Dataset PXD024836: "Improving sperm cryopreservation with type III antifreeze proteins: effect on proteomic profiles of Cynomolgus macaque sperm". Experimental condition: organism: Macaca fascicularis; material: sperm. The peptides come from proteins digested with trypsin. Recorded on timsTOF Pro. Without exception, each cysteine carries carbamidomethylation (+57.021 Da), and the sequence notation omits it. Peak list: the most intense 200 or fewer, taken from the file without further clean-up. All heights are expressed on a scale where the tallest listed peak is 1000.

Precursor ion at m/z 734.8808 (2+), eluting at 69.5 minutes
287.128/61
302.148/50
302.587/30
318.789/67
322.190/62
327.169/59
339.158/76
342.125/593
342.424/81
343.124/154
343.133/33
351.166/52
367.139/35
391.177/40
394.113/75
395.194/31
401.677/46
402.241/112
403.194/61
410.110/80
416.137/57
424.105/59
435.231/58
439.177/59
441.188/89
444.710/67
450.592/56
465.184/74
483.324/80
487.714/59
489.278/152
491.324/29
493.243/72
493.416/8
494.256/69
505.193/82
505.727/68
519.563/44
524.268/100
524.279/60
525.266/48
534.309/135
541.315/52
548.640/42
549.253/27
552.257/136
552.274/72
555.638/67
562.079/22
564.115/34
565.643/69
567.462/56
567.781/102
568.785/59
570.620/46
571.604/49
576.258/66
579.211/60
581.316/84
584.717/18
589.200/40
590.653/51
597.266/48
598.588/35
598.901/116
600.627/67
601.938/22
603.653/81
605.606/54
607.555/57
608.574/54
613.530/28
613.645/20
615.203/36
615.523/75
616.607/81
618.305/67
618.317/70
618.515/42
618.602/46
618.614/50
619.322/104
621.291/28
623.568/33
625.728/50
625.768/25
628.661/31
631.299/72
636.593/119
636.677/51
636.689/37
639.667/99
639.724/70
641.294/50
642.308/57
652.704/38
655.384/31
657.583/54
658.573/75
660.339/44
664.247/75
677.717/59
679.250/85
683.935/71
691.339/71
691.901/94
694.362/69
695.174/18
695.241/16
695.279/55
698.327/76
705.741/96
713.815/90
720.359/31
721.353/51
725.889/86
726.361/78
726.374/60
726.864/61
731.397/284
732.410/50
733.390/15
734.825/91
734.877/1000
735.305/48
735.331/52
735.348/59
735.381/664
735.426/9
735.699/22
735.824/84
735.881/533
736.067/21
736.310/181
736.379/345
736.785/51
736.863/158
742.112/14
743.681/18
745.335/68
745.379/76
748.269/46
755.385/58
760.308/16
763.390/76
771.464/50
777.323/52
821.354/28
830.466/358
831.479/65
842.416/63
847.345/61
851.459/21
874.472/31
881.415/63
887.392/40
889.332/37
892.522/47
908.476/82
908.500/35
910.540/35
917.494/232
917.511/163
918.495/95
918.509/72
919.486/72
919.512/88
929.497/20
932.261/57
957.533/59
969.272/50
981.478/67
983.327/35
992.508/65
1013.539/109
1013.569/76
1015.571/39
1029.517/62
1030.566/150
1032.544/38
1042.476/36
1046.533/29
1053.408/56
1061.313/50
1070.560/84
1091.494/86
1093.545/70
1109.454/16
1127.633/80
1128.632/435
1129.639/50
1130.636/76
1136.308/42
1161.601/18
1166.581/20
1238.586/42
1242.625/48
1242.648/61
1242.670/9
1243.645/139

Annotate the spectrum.
b3 (342.125), y3 (402.241), b4 (439.177), y4 (489.278), a5 (524.268), b5 (552.274), y5 (618.317), b6-H2O (621.291), b7-H2O (720.359), parent-H2O++ (725.889), parent-NH3++ (726.374), y6 (731.397), parent++ (734.877), y7 (830.466), b8 (851.459), y8 (917.511), y8 13C (918.509), y9-NH3 (1013.569), y9 (1030.566), y10 (1127.633), y11 (1242.648)

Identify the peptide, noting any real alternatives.
PEDPLSVLESLNR
Reliability: very high, 99%
Other possibilities: none

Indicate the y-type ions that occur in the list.
y3, y4, y5, y6, y7, y8, y9, y10 and y11.